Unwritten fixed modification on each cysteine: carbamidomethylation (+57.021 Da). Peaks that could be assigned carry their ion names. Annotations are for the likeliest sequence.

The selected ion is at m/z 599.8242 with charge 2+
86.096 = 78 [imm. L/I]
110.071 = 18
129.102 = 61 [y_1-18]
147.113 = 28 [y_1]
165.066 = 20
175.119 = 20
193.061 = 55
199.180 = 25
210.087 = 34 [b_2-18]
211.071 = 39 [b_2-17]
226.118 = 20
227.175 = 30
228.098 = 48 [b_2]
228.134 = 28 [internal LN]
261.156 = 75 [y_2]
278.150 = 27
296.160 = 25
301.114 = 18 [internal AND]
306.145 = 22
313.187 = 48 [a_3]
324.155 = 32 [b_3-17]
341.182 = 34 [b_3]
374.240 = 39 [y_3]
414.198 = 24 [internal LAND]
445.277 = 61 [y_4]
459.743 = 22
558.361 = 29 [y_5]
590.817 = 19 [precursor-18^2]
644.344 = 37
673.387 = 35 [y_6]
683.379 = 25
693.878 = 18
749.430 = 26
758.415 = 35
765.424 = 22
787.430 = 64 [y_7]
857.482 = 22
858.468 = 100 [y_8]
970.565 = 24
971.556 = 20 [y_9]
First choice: [+42.0106]-QGLANDIALNK
How sure: 50%
Alternatives: other - 50%

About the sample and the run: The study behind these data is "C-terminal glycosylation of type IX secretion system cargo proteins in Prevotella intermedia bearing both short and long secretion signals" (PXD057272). Taxon: Prevotella intermedia ATCC 25611 = DSM 20706. Conditions of this sample: strain: ATCC 25611; medium: brain-heart infusion and tryptic soy broth with hemin, vitamin K and cysteine; time: 24 h growth. Protease used: trypsin. Acquired on Orbitrap Fusion Lumos.